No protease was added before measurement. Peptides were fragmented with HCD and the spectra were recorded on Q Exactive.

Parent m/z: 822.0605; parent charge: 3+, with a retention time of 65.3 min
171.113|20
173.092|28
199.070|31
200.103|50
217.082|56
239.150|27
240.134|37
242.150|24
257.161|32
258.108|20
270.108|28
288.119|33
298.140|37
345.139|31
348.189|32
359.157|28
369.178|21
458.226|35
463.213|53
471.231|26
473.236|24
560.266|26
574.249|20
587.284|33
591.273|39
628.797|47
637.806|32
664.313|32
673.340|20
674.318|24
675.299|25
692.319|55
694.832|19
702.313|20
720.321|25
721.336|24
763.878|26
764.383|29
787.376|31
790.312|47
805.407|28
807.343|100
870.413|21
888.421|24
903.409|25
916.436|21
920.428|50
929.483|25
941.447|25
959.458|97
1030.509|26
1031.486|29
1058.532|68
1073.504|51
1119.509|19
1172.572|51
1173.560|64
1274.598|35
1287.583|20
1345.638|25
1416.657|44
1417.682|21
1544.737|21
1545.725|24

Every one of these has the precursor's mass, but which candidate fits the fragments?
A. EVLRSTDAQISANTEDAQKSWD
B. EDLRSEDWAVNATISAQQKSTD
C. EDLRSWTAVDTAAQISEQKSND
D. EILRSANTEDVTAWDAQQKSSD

C

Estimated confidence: 0.99
Annotated peaks:
| m/z | ion |
|---|---|
| 463.213 | y4+ |
| 591.273 | y5+ +Q |
| 720.321 | y6+ +E |
| 807.343 | y7+ +S |
| 920.428 | y8+ +I |
| 1119.509 | y10+ +AQ |
| 560.266 | y10++ |
| 787.376 | b6+ |
| 888.421 | b7+ +T |
| 959.458 | b8+ +A |
| 1058.532 | b9+ +V |
| 1173.560 | b10+ +D |
| 587.284 | b10++ |
| 1274.598 | b11+ +T |
| 637.806 | b11++ |
| 1345.638 | b12+ +A |
| 1416.657 | b13+ +A |
| 1544.737 | b14+ +Q |
| 574.249 | y5-NH3+ |
| 702.313 | y6-H2O+ |
| 790.312 | y7-NH3+ |
| 903.409 | y8-NH3+ |
| 1172.572 | y11-H2O+ |
| 694.832 | y13-H2O++ |
| 870.413 | b7-H2O+ |
| 941.447 | b8-H2O+ |
| 471.231 | b8-H2O++ |
| 628.797 | b11-H2O++ |
| 664.313 | b12-H2O++ |
| 763.878 | b14-H2O++ |
| 217.082 | a2+ |
| 171.113 | internal AV |
| 173.092 | internal TA |
| 200.103 | internal AQ |
| 242.150 | internal QI |
| 257.161 | internal QK |
| 258.108 | internal EQ |
| 270.108 | internal DTA-H2O |
| 288.119 | internal DTA |
| 345.139 | internal SEQ |
| 359.157 | internal DTAA |
| 458.226 | internal QISE |
| 473.236 | internal SEQK |
| 764.383 | b14-H2O++ M+1 |